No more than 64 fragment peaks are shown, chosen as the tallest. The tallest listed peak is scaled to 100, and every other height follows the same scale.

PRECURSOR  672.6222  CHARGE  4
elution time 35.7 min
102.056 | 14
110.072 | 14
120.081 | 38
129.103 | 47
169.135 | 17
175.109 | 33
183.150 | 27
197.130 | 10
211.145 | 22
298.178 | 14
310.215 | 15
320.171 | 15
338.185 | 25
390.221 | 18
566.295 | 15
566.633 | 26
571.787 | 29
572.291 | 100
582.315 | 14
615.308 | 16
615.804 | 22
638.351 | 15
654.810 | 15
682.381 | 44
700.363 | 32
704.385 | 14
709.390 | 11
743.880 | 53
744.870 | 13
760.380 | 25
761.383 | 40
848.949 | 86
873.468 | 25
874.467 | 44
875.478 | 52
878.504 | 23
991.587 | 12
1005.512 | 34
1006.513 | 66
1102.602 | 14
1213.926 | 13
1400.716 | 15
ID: QEPTLLPVLPLSPAEAGEVKEDVGAK
Conf.: about even
Precursor neutral mass: 2686.460 Da
Assigned peaks: y14^2 at 700.36, y15^2 at 743.88, y17^2 at 848.95, y17^3 at 566.30, b6 at 682.38, b8 at 878.50, b9 at 991.59, y1-18 at 129.10, PLS internal at 298.18, LPV internal at 310.22, immonium E at 102.06, y17^3 isotope at 566.63
Looks chimeric with: LSHMLFGFFSR (2+), giving b3 at 338.19, b5 at 582.32, y6 at 760.38, y7 at 873.47

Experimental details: The sample: material: cells; genotype: wild type; treatment: electron donor: ethanol; dose: 20 mM; medium: sulfate basal medium with cobalt and vitamin B12; time: mid-exponential phase. Proteins were subjected to digestion with trypsin. The mass spectrometer used was Orbitrap Exploris 480, with HCD as the fragmentation method.